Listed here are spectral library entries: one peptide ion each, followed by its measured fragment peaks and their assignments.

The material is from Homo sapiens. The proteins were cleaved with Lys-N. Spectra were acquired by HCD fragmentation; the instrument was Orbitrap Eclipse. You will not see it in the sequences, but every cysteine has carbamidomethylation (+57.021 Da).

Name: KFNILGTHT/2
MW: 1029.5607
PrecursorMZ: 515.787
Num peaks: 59
120.0804 185 immonium F
129.0898 44
129.1020 999
136.0754 68
147.0768 49
156.0764 53
181.7128 29
227.1010 74
229.0210 58
231.1497 83
239.1143 55 y2-H2O
242.1505 40
243.1325 59
244.1313 52
257.1240 96 y2
258.1593 35 b2-H2O
259.1443 39 b2-NH3
261.9724 43
262.1183 50
266.1241 40
329.7766 36
345.1869 35
362.1836 44
373.1864 75 b3-NH3
374.2508 37
385.6971 41
394.2122 74
397.2228 51
415.1934 80 y4
475.3039 48 a4
498.2613 46
503.2964 36 b4
506.7863 74 precursor-H2O 2+
528.2734 95 y5
549.2858 40
563.2633 38
585.6505 39
599.3636 57 b5-NH3
633.3311 45
634.3233 46
638.3672 38
641.3555 62 y6
642.2786 47
652.3668 72
660.8802 67
687.3693 54
737.3754 69
742.3903 44
753.3493 40
754.3741 55
755.3973 125 y7
756.4311 69 b7-H2O
770.3726 129
774.4282 62
774.8765 74
801.4307 39
884.4363 113
901.4443 63
902.4689 128 y8
Confidence in the match: 99%